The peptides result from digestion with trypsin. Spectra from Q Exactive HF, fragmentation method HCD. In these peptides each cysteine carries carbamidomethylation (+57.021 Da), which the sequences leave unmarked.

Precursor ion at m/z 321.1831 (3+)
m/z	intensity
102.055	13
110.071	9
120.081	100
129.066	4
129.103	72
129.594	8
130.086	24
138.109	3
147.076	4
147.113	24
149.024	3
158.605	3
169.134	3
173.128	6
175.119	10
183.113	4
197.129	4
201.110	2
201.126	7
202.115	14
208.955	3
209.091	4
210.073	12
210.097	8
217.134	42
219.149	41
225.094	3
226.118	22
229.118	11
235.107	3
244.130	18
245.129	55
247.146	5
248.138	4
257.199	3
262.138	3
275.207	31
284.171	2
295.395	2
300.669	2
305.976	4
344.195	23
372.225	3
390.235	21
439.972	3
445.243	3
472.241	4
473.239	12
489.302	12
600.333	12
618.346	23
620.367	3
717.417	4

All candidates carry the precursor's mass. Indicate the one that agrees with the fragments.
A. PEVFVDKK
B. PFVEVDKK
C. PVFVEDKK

B. Ion types: b and y; matched: 6 for A, 10 for B and 7 for C.

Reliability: very high
Peak annotations:
- 147.113: y(1)
- 275.207: y(2)
- 138.109: y(2)^2
- 390.235: y(3)
- 489.302: y(4)
- 618.346: y(5)
- 717.417: y(6)
- 245.129: b(2)
- 344.195: b(3)
- 473.239: b(4)
- 129.103: y(1)-H2O
- 130.086: y(1)-NH3
- 257.199: y(2)-H2O
- 129.594: y(2)-NH3^2
- 372.225: y(3)-H2O
- 600.333: y(5)-H2O
- 300.669: y(5)-H2O^2
- 217.134: a(2)
- 445.243: a(4)
- 201.126: int VE-CO
- 219.149: int FV-CO
- 229.118: int VE
- 244.130: int DK
- 247.146: int FV
- 472.241: int EVDK
- 102.055: imm. E
- 120.081: imm. F